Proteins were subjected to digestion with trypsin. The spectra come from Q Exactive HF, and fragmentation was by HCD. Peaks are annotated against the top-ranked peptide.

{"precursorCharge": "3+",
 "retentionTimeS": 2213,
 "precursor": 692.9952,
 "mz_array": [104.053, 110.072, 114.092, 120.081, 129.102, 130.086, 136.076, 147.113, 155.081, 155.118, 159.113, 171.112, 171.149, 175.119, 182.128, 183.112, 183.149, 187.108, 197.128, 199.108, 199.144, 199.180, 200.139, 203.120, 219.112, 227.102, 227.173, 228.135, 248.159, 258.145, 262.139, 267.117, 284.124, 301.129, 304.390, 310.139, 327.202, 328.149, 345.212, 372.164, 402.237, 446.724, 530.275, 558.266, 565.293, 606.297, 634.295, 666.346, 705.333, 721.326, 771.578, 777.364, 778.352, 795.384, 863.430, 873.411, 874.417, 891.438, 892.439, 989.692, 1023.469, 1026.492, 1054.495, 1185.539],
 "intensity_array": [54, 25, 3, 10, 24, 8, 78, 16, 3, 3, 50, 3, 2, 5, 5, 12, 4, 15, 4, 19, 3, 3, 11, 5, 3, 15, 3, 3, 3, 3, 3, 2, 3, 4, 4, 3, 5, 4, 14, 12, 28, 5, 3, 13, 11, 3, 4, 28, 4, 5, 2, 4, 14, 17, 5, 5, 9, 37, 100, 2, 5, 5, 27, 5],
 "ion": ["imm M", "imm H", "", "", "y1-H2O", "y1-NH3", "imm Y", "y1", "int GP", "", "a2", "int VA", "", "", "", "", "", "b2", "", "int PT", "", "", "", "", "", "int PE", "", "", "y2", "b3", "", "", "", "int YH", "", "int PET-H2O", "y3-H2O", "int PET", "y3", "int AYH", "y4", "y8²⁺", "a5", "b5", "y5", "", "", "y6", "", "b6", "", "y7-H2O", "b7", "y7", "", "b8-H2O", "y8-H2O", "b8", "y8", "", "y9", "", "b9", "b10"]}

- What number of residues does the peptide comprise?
  Peptide length = 18 residues.

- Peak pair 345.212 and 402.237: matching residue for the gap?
  The observed gap, 57.025, agrees with the residue mass of glycine (G), 57.021.

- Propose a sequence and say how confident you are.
    SVAYHYGLYMPETYGPTK	99%

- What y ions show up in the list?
  y1, y2, y3, y4, y5, y6, y7, y8 and y9.

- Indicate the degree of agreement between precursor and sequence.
  Computed m/z 692.9960, giving -1.2 ppm error.

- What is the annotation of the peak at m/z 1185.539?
  The ion at m/z 1185.539 is b10, corresponding to the first 10 residues (SVAYHYGLYM), charge 1+.

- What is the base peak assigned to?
  The annotation at m/z 892.439 is y8, which stands for the last 8 residues (PETYGPTK), charge 1+.